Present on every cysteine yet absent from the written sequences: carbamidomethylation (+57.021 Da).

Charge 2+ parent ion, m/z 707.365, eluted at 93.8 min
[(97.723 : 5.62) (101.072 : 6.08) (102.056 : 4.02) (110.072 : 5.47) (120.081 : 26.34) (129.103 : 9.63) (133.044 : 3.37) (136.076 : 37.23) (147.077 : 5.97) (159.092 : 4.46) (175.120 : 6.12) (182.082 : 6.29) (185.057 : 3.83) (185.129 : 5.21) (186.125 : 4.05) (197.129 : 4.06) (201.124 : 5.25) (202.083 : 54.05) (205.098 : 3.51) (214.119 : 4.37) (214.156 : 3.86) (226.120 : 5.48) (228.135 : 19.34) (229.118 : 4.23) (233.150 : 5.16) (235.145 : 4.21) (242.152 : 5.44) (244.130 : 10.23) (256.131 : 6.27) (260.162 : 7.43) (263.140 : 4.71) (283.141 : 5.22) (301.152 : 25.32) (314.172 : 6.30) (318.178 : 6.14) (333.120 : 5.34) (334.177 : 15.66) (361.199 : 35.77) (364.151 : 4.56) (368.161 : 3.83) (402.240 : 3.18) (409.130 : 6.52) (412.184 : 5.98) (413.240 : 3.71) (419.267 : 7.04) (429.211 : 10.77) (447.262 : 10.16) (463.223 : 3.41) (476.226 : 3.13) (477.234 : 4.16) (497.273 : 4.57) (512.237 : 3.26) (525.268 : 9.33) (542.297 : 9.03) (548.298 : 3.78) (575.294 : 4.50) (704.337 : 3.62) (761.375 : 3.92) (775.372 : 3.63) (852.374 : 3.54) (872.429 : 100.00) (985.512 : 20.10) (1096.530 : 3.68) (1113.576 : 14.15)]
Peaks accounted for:
- 101.072: immonium Q
- 102.056: immonium E
- 159.092: immonium W
- 175.120: y1
- 185.057: b2-NH3
- 186.125: internal NV-CO
- 201.124: internal EV-CO
- 202.083: b2
- 214.119: internal NV
- 214.156: internal QL-CO
- 228.135: internal VQ
- 229.118: internal EV
- 242.152: internal QL
- 283.141: b3-H2O
- 301.152: b3
- 361.199: y2
- 412.184: b4-NH3
- 429.211: b4
- 476.226: y3
- 512.237: internal PAEVD
- 525.268: b5-NH3
- 542.297: b5
- 575.294: y4
- 704.337: y5
- 775.372: y6
- 872.429: y7
- 985.512: y8
- 1113.576: y9
Possible identities:
1. SNVQLPAEVDWR, 99%
Share of listed intensity explained: 60%
Source protein: Cathepsin L (NEMVEDRAFT_v1g180651, A7RPY5)
Peptide ends: one end was not made by the enzyme
Order taken from the database: S1-N2

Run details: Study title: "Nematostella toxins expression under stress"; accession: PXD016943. Source species: Nematostella vectensis. Sample conditions: material: whole polyps (3 females pooled); strain: North Carolina population; treatment: control (20 °C, normal conditions). Proteins were subjected to digestion with trypsin. MS instrument: Q Exactive | fragmentation: HCD.